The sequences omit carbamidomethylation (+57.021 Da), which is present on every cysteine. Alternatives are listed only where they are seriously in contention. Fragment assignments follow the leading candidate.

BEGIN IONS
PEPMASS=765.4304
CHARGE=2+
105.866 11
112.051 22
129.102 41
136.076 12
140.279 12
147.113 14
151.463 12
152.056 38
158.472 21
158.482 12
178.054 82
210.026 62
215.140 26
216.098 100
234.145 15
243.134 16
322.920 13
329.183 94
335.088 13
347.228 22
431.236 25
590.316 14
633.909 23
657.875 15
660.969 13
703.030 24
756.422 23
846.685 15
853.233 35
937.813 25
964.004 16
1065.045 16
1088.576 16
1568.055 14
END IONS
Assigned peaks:
y1 147.113
y2 234.145
y3 347.228
y6 590.316
y11 1088.576
y13++ 657.875
b2 216.098
b3 329.183
y1-H2O 129.102
parent-H2O++ 756.422
Peptide: SQLIDKIAAGADISK - 98%
Modified residues: none; Explained intensity: 39%; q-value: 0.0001; Protein: DNA-binding protein HU-beta (hupB, P0ACF6); Position in protein: 4-18; Taxon: Escherichia coli; Neutral mass: 1528.846 Da

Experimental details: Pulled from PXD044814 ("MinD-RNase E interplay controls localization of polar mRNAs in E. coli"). The biological source of the sample is Escherichia coli. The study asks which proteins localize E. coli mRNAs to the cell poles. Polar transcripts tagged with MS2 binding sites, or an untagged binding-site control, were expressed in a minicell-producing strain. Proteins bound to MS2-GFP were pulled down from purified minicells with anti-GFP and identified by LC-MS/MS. Sample details: strain: chi1488 (minicell-producing); material: minicells (cell poles); extract: anti-GFP pull-down of MS2-GFP-bound RNA, on-bead tryptic digest. Protein cleavage by trypsin. Instrument for these spectra: Q Exactive Plus. Multiply charged fragments may be listed at their singly charged m/z, since the data were charge-deconvoluted.